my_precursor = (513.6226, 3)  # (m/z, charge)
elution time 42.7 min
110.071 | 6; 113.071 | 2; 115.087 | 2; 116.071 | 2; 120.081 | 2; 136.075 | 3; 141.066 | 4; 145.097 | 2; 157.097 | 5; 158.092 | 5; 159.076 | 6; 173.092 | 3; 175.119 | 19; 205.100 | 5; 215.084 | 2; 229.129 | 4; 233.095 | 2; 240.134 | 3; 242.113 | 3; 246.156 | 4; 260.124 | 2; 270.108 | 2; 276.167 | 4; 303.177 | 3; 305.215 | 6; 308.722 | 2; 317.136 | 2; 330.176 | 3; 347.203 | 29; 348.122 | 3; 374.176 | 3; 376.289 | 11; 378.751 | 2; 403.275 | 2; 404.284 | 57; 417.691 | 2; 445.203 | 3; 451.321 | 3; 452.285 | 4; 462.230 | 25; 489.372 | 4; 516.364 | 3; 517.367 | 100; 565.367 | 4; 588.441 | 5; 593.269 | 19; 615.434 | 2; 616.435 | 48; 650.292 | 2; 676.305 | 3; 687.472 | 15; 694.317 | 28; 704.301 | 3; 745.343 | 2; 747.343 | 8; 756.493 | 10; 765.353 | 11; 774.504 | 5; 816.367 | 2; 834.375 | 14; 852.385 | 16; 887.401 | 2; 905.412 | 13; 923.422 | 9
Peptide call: (tmtpro)-VLVASATMDTAR
Estimated confidence: 99%
Precursor error: +0.1 ppm | Backbone bonds with an ion: 11 of 11 | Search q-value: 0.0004 | Protein's organism: Homo sapiens | Neutral mass: 1537.846 Da
What each peak is: int. AS-H2O (141.066), int. AT-CO (145.097), y_1-NH3 (158.092), int. AS (159.076), int. AT (173.092), y_1 (175.119), int. TM-CO (205.100), int. TM-H2O (215.084), y_2-NH3 (229.129), int. TM (233.095), int. SAT-H2O (242.113), y_2 (246.156), int. SAT (260.124), intact tag (305.215), y_3-NH3 (330.176), y_3 (347.203), int. TMD (348.122), y_7-H2O++ (374.176), a_1 (376.289), b_1 (404.284), y_8-H2O++ (417.691), y_4-NH3 (445.203), y_4 (462.230), a_2 (489.372), b_2 (517.367), a_3 (588.441), y_5 (593.269), b_3 (616.435), y_6-H2O (676.305), b_4 (687.472), y_6 (694.317), y_7-H2O (747.343), b_5-H2O (756.493), y_7 (765.353), b_5 (774.504), y_8-H2O (834.375), y_8 (852.385), y_9-H2O (905.412), y_9 (923.422)

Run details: Origin (species): Homo sapiens. Protease: trypsin. Fragmentation technique: HCD.